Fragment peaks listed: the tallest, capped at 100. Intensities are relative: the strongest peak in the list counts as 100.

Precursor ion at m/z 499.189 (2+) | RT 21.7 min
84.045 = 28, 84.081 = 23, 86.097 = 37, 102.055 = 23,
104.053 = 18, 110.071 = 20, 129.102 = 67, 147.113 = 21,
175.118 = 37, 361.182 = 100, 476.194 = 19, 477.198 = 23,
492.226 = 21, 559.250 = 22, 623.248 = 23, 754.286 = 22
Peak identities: y1 +R at 175.118 | y3 +GE at 361.182 | y4 +M at 492.226 | y6 +M[+15.9949]D at 754.286 | a1 at 102.055 | imm. E-H2O at 84.045 | imm. M at 104.053
Proposed sequence: ENM[+15.9949]DMGER
Assignment confidence: 0.55
Competing matches: ENMDM[+15.9949]GER (0.40)
Positional isomers that this scan does not fully resolve.
From protein: ATP-dependent rRNA helicase RRP3 (RRP3, P38712); Position in protein: 494-501; Organism: Saccharomyces cerevisiae

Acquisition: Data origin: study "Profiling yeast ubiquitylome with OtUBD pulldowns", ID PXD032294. The biological source of the sample is Saccharomyces cerevisiae. The sample: material: whole cell lysate, affinity pulldown eluate; medium: YPD; time: mid-exponential phase. Enzyme used for proteolysis: trypsin. Source instrument: Q Exactive.